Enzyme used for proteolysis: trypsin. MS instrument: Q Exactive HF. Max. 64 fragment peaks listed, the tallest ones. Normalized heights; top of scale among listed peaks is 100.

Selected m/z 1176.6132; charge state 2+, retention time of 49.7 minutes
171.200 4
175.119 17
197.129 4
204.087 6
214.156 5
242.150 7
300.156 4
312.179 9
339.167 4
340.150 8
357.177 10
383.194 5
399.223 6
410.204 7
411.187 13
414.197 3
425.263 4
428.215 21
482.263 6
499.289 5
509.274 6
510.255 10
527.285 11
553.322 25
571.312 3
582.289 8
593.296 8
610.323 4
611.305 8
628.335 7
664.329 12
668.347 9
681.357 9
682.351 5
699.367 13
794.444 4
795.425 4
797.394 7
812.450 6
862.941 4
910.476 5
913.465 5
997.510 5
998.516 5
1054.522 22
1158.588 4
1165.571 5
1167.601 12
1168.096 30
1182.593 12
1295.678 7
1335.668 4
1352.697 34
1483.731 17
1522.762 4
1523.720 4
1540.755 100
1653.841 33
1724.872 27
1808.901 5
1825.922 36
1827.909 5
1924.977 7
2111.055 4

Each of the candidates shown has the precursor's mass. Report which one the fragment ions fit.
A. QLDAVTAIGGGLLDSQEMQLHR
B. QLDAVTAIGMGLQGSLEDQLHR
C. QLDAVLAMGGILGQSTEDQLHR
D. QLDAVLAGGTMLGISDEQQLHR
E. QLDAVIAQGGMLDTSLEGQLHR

(B)
Looking at matched b and y ions, we get 21 for A, 29 for B, 15 for C, 15 for D and 13 for E.

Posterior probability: 0.99
What each peak is: y1 175.119; a2 214.156; b2 242.150; LDA internal 300.156; y2 312.179; b3-H2O 339.167; b3-NH3 340.150; b3 357.177; LDAV internal 399.223; b4-H2O 410.204; b4-NH3 411.187; y3 425.263; b4 428.215; a5 499.289; b5-H2O 509.274; b5-NH3 510.255; b5 527.285; y4 553.322; b6-H2O 610.323; b6-NH3 611.305; b6 628.335; y5 668.347; b7-H2O 681.357; b7 699.367; b8-H2O 794.444; b8-NH3 795.425; y6 797.394; b8 812.450; y16 2+ 862.941; y7 910.476; y17 2+ 913.465; y8 997.510; y19 2+ 998.516; y9 1054.522; y10-NH3 1165.571; p-H2O 2+ 1167.601; p-NH3 2+ 1168.096; y10 1182.593; y11 1295.678; y12-NH3 1335.668; y12 1352.697; y13 1483.731; y14-H2O 1522.762; y14-NH3 1523.720; y14 1540.755; y15 1653.841; y16 1724.872; y17-NH3 1808.901; y17 1825.922; y18 1924.977; y20 2111.055